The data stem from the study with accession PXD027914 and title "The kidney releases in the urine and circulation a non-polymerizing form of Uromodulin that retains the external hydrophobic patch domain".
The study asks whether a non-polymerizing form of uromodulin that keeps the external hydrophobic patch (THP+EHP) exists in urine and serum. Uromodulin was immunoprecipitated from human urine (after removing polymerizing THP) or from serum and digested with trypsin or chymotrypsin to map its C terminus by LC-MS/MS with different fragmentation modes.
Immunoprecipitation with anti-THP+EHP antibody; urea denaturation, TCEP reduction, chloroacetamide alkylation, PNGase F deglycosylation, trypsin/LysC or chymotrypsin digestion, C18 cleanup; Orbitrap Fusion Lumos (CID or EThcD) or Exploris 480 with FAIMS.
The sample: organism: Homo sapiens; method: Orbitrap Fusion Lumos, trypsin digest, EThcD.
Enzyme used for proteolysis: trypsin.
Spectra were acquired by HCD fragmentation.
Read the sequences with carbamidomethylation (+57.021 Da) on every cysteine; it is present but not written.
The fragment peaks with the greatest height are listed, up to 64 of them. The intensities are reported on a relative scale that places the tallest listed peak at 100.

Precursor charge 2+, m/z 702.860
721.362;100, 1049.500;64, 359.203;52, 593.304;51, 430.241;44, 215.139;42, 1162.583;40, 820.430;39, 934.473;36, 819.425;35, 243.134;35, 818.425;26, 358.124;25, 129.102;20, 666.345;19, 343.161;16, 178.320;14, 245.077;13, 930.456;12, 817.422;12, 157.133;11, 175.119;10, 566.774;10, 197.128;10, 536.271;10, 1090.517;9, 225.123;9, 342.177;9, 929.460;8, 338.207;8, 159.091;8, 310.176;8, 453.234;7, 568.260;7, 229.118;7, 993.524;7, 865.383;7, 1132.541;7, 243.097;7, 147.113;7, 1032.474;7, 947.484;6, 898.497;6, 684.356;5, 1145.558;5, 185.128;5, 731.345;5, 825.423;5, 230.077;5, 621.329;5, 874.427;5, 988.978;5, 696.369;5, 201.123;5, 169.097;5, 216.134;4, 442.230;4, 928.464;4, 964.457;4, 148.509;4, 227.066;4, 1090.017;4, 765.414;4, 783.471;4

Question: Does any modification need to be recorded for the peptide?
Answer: No, there is none to report.

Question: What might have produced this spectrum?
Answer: ELLDNVQYAPSR
Certainty: very strong, 99%

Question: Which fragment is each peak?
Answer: 721.362 y6, 1049.500 y9, 359.203 y3, 593.304 y5, 430.241 y4, 215.139 a2, 1162.583 y10, 820.430 y7, 934.473 y8, 243.134 b2, 666.345 b6-H2O, 343.161 int(LDN), 175.119 y1, 225.123 b2-H2O, 342.177 y3-NH3, 338.207 b3-H2O, 453.234 b4-H2O, 568.260 b5-NH3, 229.118 int(LD), 1032.474 y9-NH3, 684.356 b6, 1145.558 y10-NH3, 230.077 int(DN), 201.123 int(LD-CO), 169.097 int(AP), 442.230 int(LDNV)

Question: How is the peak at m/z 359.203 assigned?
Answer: m/z 359.203 is labelled y3, which refers to the last 3 residues (PSR), charge 1+.

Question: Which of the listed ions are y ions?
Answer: y1, y3, y4, y5, y6, y7, y8, y9 and y10.